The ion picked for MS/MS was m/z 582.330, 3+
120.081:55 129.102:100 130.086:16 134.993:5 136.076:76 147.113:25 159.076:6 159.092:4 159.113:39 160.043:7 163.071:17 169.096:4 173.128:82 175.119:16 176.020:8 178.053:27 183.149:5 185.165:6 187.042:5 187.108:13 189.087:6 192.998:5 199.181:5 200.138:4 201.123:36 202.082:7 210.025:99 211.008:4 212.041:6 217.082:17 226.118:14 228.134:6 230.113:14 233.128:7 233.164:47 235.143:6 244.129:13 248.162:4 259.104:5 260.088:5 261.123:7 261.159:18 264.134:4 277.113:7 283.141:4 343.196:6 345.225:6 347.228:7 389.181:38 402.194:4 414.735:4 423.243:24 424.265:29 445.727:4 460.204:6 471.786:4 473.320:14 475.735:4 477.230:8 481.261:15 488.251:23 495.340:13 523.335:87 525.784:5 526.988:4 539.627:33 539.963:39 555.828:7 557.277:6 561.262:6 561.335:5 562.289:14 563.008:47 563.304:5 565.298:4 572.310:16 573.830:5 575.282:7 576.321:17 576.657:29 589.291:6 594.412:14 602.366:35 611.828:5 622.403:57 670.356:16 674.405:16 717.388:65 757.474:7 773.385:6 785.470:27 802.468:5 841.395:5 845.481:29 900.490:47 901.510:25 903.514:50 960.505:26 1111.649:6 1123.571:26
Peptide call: RGPLVVYDKDEGLRK 0.99
PTMs: none; Molecular formula: C77H129N23O23; Calculated mass: 1743.9632 Da; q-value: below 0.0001; Observed mass: 1743.968 Da; Residues the ladder does not order: R1-L4, G12-R14
Identified fragments: 147.113 -> y1, 473.320 -> y4, 602.366 -> y5, 717.388 -> y6, 845.481 -> y7, 423.243 -> y7²⁺, 960.505 -> y8, 1123.571 -> y9, 562.289 -> y9²⁺, 611.828 -> y10²⁺, 424.265 -> b4, 523.335 -> b5, 622.403 -> b6, 785.470 -> b7, 900.490 -> b8, 572.310 -> b10²⁺, 129.102 -> y1-H2O, 130.086 -> y1-NH3, 200.138 -> y3-NH3²⁺, 414.735 -> y7-NH3²⁺, 563.304 -> b10-H2O²⁺, 495.340 -> a5, 594.412 -> a6, 757.474 -> a7, 576.321 -> parent-H2O³⁺, 576.657 -> parent-NH3³⁺, 477.230 -> int VVYD, 136.076 -> Y immonium

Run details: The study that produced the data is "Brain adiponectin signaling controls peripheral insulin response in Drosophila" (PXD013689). The sample was obtained from Drosophila melanogaster. Co-immunoprecipitation mass spectrometry was used to find endogenous interactors of the Drosophila adiponectin receptor (AdipoR). Myc-tagged AdipoR was pulled down with anti-Myc beads from larvae that express it ubiquitously. Wild-type larvae and larvae expressing an unrelated Myc-tagged seven-pass membrane protein (Smo-myc) served as negative controls, and co-expression with human adiponectin served as a positive control, each in triplicate. Conditions of this sample: material: whole larvae lysate; extract: anti-Myc immunoprecipitation. The proteins had been digested by trypsin. The data come from Q Exactive.